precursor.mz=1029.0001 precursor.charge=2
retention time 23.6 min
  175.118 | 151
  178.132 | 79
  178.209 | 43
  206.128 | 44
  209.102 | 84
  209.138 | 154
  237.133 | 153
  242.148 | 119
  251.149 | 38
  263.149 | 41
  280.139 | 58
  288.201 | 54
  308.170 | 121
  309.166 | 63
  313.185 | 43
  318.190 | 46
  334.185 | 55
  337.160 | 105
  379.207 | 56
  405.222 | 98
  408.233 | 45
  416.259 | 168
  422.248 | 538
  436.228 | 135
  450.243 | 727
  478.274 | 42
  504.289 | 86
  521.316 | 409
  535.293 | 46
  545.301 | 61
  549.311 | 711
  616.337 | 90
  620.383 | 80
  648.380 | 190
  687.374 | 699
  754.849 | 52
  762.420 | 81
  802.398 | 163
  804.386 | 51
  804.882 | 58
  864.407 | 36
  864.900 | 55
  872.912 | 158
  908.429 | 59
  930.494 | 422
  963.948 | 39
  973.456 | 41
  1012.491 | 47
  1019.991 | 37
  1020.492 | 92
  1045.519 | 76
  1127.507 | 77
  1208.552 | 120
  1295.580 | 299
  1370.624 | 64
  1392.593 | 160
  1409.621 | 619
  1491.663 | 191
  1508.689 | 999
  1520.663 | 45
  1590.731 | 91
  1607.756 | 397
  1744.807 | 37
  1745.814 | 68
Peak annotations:
* 175.12 = y1+
* 209.10 = AH internal
* 209.14 = HV-CO internal
* 237.13 = HV internal
* 242.15 = b3+
* 280.14 = AAH internal
* 288.20 = y2+
* 308.17 = AHV internal
* 313.19 = b4+
* 337.16 = GAAH internal
* 379.21 = AAHV internal
* 416.26 = y3+
* 422.25 = a5+
* 450.24 = b5+
* 521.32 = a6+
* 545.30 = y4+
* 549.31 = b6+
* 616.34 = y5+
* 620.38 = a7+
* 648.38 = b7+
* 687.37 = y6+
* 754.85 = y13++
* 762.42 = b8+
* 802.40 = y7+
* 804.39 = y14++
* 804.88 = y14++ 13C
* 872.91 = y15++
* 908.43 = y16++
* 930.49 = y8+
* 963.95 = y18-NH3++
* 1019.99 = prec-H2O++
* 1020.49 = prec-NH3++
* 1045.52 = y9+
* 1127.51 = b11+
* 1208.55 = y10+
* 1295.58 = y11+
* 1370.62 = b13+
* 1392.59 = y12-NH3+
* 1409.62 = y12+
* 1491.66 = y13-NH3+
* 1508.69 = y13+
* 1590.73 = y14-NH3+
* 1607.76 = y14+
* 1744.81 = y15+
* 1745.81 = y15+ 13C
Peptide: LGAAHVVNSM[Dioxidation]DKDAAEQIR
Estimated confidence: 0.90
PTMs: dioxidation on M10
Chemical formula: C84H141N27O31S
Calculated mass: 2056.0008 Da
Intensity explained: 89%
Bond coverage: 16 of 18
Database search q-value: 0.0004
Source protein: alcohol dehydrogenase (Fjoh_4167, A5FC99)
Residues: 211-229
Taxon: Flavobacterium johnsoniae
Residues whose order the peaks leave open: L1-A3

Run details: This sample is of Flavobacterium johnsoniae UW101 origin. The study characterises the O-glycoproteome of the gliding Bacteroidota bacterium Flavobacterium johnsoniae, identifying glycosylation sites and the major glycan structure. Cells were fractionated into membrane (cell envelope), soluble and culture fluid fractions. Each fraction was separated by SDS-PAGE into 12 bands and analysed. Sample conditions: strain: UW101; material: soluble fraction; extract: SDS-PAGE gel bands, trypsin digest. The digestion used trypsin. Source instrument: Orbitrap Fusion Lumos.